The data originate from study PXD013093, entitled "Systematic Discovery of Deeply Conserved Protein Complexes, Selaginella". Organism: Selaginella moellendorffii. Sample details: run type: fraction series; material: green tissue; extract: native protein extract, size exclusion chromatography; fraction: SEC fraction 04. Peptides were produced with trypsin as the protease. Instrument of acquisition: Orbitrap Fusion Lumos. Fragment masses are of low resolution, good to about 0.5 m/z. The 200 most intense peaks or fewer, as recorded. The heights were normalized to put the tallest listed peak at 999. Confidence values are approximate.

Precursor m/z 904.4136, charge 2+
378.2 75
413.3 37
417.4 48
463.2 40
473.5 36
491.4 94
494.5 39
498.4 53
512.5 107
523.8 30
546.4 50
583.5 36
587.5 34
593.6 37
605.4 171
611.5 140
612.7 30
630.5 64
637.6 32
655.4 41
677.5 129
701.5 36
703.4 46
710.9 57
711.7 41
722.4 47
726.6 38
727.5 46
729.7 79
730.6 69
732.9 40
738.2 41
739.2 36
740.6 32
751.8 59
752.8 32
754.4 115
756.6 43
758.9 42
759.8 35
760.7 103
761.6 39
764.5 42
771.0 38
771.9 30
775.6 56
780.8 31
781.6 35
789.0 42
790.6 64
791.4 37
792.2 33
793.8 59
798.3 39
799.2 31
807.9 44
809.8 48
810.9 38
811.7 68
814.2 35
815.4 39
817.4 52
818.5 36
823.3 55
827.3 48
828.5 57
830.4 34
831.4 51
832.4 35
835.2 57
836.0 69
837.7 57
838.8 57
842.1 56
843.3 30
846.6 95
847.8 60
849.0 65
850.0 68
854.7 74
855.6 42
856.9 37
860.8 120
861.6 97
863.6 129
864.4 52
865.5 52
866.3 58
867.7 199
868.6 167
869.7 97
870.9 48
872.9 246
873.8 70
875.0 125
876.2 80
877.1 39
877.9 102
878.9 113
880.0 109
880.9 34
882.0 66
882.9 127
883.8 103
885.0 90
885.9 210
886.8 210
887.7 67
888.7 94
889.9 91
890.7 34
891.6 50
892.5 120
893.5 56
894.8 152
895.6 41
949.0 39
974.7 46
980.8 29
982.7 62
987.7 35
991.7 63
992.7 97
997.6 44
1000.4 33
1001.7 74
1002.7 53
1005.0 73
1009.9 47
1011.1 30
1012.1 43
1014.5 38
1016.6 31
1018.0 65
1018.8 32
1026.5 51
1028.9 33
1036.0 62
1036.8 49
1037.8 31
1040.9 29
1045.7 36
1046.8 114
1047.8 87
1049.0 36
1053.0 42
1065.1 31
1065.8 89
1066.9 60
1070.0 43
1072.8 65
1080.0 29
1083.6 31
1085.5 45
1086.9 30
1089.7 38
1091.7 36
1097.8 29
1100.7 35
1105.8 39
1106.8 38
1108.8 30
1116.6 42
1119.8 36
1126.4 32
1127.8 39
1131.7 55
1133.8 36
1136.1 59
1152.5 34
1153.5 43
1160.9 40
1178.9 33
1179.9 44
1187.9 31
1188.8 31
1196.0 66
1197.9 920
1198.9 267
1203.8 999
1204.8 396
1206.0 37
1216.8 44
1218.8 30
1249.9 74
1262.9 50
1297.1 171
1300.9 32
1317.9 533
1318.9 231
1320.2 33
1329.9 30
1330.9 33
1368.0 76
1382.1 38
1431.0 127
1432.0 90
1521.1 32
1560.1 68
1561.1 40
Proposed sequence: TM[Oxidation]EINPDNSIMEELR, confident, 99%
PTMs: oxidation on M2 | Calculated mass: 1806.8128 Da | Cleavages seen: 9 of 14 | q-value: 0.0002 | Neutral mass: 1806.813 Da
Fragment assignments:
  1203.8 y10
  1317.9 y11
  1204.8 y10 M+1
  1318.9 y11 M+1
  605.4 b5
  677.5 y5
  1431.0 y12
  877.9 y7
  491.4 b4
  1432.0 y12 M+1
  790.6 y6
  991.7 y8
  1131.7 b10
  546.4 y4
  417.4 y3
  473.5 b4-H2O
  587.5 b5-H2O